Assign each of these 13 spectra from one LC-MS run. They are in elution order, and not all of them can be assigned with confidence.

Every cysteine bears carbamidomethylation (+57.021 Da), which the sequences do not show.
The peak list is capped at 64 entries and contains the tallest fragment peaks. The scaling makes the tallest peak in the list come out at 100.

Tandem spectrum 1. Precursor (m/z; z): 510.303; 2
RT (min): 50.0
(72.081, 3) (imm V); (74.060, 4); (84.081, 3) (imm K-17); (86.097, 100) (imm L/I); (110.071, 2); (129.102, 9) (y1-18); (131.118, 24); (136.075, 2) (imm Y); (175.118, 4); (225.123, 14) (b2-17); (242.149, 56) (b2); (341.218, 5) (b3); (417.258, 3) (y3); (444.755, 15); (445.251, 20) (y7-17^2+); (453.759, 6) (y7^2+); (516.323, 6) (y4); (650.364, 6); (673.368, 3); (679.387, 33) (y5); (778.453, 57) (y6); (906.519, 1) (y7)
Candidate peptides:
  IQVYVNRK | 99%
Order not shown by the fragments: N6-K8

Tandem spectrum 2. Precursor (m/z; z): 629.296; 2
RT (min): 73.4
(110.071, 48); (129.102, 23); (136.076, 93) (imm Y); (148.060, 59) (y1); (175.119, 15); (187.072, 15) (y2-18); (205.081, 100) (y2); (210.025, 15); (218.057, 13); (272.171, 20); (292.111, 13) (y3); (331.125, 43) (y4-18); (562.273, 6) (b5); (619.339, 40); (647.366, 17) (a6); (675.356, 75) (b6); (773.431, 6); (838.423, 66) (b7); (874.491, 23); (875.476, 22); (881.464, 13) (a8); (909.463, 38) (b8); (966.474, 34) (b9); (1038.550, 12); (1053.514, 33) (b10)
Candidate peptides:
  RGQGYIYAGSGE | 99%
Order not shown by the fragments: R1-Y5

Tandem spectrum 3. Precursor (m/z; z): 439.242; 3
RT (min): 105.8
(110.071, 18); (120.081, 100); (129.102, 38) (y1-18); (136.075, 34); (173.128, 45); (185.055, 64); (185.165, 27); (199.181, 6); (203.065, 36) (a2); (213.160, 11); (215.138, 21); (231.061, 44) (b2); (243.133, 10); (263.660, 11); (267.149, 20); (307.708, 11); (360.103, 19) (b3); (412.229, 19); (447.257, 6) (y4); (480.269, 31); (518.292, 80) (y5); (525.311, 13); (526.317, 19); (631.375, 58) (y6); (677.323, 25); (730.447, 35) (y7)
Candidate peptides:
  DDEIIVIAGKDK | 99%
Order not shown by the fragments: G9-K12

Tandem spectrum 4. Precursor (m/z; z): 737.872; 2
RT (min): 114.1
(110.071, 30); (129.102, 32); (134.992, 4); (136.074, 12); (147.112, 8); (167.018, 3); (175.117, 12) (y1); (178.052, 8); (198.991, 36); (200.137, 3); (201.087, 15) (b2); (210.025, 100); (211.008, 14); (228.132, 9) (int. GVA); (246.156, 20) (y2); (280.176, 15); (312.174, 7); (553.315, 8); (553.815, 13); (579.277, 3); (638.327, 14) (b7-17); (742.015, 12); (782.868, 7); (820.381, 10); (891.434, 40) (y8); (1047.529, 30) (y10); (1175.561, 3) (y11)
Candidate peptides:
  EAVQGVACLSVDAR | 90%
Order not shown by the fragments: E1-A2, G5-V6, A7-D12

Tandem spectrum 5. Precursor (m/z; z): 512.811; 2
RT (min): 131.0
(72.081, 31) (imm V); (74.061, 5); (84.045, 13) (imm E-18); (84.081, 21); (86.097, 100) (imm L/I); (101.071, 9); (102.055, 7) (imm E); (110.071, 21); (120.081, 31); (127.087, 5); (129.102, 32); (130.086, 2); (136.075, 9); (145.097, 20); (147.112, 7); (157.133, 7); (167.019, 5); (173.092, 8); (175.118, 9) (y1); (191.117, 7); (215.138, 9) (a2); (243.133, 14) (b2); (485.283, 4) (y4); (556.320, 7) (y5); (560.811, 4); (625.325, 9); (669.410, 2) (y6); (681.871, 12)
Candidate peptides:
  LELLAPNVR | 99%
Order not shown by the fragments: L1-E2, P6-V8

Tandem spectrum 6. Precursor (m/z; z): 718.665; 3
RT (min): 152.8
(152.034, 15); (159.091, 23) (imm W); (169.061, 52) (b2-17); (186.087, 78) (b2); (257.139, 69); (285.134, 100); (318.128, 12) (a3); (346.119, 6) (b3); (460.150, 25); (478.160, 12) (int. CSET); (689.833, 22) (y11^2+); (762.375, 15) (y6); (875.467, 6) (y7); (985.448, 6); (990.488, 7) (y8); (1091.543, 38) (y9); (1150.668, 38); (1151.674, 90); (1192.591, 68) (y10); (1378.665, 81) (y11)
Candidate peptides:
  GQCSETIWTTDLSHEYVK | 90%
Order not shown by the fragments: G1-Q2, S4-I7, S13-K18

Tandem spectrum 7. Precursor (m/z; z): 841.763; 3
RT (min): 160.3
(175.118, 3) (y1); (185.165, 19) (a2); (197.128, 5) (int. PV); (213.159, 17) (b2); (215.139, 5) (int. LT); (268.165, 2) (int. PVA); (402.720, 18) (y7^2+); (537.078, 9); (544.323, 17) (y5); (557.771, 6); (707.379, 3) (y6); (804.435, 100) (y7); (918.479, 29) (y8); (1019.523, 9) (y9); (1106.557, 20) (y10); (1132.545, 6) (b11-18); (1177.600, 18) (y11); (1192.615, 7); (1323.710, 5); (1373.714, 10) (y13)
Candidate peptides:
  IVEGYGLTETSPVASTNPYGQLAR | 90%
Order not shown by the fragments: I1-V2, E3-S11, P12-V13, G20-A23

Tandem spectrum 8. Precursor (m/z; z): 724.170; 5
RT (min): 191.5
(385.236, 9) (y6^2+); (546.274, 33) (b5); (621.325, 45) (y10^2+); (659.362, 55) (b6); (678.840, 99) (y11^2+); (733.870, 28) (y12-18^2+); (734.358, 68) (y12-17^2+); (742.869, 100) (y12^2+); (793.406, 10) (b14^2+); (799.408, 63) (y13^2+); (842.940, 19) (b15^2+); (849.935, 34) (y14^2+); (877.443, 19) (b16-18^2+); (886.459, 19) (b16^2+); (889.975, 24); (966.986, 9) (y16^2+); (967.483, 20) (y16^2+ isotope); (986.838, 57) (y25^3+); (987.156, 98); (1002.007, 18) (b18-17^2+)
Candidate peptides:
  AIHSHLPADGRPFWVSFTLQDEEVDEVPRLR | 90%
Order not shown by the fragments: A1-H5, P7-W14, E22-D25, E26-R31

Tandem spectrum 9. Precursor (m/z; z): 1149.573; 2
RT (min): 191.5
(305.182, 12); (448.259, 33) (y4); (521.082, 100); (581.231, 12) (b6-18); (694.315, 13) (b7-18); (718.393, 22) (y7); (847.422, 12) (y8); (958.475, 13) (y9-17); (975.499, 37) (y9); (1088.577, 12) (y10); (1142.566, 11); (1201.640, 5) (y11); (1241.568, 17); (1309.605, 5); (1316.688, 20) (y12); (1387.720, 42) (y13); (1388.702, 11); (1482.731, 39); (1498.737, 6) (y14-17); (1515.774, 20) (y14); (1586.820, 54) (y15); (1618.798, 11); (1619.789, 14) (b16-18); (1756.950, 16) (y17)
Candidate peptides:
  SYAGYGLAQADLIQEGNVGLMK | 99%
Order not shown by the fragments: S1-Y5, G6-L7, G16-V18, G19-K22

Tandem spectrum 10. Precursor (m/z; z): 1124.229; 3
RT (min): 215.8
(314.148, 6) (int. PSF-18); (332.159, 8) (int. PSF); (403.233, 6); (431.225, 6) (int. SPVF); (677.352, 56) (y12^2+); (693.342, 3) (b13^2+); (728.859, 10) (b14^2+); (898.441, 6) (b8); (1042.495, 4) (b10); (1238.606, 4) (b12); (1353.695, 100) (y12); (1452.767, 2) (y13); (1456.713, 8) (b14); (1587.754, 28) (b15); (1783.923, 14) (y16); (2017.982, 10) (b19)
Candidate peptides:
  FADNTHLVGSPVFAMPSFVPPIEQGTQVEQK | 90%
Order not shown by the fragments: F1-V8, G9-S10, P11-V12, P16-F18, P20-K31

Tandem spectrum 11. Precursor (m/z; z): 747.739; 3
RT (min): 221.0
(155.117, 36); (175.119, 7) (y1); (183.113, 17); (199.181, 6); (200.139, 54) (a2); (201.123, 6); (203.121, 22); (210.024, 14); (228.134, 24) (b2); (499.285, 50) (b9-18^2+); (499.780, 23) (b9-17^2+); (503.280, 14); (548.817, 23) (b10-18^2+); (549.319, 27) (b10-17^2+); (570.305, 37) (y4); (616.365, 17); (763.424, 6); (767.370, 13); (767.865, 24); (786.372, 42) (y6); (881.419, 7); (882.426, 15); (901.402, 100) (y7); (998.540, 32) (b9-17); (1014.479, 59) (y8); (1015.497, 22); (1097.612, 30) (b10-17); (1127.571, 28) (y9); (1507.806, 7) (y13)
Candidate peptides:
  QVLQQHPLAVLIDTDTFFR | 90%
Order not shown by the fragments: Q1-V2, L3-H6, P7-V10, T14-D15, T16-F18

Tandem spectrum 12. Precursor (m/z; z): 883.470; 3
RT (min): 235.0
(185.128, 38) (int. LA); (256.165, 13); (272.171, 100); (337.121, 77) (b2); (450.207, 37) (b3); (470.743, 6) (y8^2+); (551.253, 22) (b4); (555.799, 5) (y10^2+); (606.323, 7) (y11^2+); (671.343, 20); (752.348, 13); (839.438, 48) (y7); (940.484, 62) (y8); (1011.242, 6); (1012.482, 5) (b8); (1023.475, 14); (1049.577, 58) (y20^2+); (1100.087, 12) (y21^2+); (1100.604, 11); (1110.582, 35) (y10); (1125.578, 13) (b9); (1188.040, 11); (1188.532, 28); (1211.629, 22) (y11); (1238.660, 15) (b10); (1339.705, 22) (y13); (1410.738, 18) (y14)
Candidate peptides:
  [+42.0106]-MYLTPQHVLLAGATGLTGEHLLDR | 60%
  [+42.0106]-MYLTPQHVLIAGATGLTGEHLLDR | 30%

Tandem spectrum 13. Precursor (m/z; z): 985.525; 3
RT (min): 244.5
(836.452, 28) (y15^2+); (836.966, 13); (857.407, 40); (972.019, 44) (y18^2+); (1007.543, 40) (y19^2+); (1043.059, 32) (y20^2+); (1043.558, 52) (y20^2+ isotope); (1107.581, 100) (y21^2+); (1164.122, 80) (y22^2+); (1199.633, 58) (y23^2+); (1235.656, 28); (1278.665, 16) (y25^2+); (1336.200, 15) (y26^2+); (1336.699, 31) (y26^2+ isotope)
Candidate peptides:
  GLLDSAAIEAAGVDGSLRPEQLDLAAFVR | 90%
Order not shown by the fragments: G1-L3, S5-A6, G12-D14, G15-R29

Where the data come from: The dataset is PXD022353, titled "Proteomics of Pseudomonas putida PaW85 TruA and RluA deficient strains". Source organism: Pseudomonas putida KT2440. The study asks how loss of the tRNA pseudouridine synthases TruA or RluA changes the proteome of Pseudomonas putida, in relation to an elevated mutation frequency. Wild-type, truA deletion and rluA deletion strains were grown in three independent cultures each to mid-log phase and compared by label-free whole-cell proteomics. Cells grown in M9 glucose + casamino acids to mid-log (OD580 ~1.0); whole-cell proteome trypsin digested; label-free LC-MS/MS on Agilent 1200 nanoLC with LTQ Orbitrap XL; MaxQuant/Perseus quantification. Experimental condition: strain: PaW85 (KT2440 isogenic); material: whole cells; genotype: wild type; medium: M9 glucose + casamino acids; time: mid-log phase. The protease used was trypsin. Acquired on LTQ Orbitrap XL.